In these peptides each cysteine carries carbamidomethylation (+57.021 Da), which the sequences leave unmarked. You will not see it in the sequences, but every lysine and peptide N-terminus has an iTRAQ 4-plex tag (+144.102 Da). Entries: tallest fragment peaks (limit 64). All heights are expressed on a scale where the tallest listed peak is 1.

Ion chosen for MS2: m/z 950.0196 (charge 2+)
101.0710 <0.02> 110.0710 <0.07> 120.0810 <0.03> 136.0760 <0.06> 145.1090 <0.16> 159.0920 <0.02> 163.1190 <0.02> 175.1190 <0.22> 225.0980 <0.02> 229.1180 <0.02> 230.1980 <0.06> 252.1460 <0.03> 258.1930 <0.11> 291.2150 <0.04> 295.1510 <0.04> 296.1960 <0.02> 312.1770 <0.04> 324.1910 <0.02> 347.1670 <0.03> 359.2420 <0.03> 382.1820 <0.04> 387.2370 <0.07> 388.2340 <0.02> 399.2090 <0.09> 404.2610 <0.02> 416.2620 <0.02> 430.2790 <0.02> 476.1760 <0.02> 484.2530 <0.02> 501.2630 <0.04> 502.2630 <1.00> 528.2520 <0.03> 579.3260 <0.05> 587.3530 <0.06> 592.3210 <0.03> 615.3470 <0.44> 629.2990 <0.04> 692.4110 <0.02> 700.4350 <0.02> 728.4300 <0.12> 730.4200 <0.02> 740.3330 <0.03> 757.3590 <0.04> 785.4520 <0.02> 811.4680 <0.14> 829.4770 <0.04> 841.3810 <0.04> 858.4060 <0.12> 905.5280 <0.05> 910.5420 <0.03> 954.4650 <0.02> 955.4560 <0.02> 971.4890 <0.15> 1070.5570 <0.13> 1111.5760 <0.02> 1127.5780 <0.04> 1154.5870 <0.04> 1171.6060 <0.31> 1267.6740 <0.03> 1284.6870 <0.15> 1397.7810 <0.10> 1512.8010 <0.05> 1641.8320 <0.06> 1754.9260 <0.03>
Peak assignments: [(101.0710, "immonium Q"), (110.0710, "immonium H"), (145.1090, "whole tag"), (175.1190, "y1"), (225.0980, "SH internal"), (229.1180, "DL internal"), (230.1980, "a1"), (258.1930, "b1"), (295.1510, "y2-NH3"), (312.1770, "y2"), (359.2420, "a2"), (382.1820, "y3-NH3"), (387.2370, "b2"), (399.2090, "y3"), (484.2530, "b3-H2O"), (502.2630, "b3"), (528.2520, "y4"), (587.3530, "a4"), (615.3470, "b4"), (629.2990, "y5"), (700.4350, "a5"), (728.4300, "b5"), (740.3330, "y6-NH3"), (757.3590, "y6"), (811.4680, "b6-H2O"), (829.4770, "b6"), (841.3810, "y7-NH3"), (858.4060, "y7"), (910.5420, "b7-H2O"), (954.4650, "y8-NH3"), (971.4890, "y8"), (1070.5570, "y9"), (1154.5870, "y10-NH3"), (1171.6060, "y10"), (1267.6740, "y11-NH3"), (1284.6870, "y11"), (1397.7810, "y12"), (1512.8010, "y13"), (1641.8320, "y14")]
Top candidate: LEDLITVITQTESHR [confident]
Formula: C79[13C]3H139N22[15N]O28
Backbone bonds with an ion: 14 of 14
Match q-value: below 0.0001
Source protein: V-type proton ATPase 116 kDa subunit a 4 (Atp6v0a4, Q920R6)
Measured neutral mass: 1898.025 Da

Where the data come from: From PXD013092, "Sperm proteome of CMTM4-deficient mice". Sample organism: Mus musculus. Conditions of this sample: material: sperm; itraq mix: Cmtm4 knockout and wild type. Digestion was done with trypsin. MS used: Q Exactive.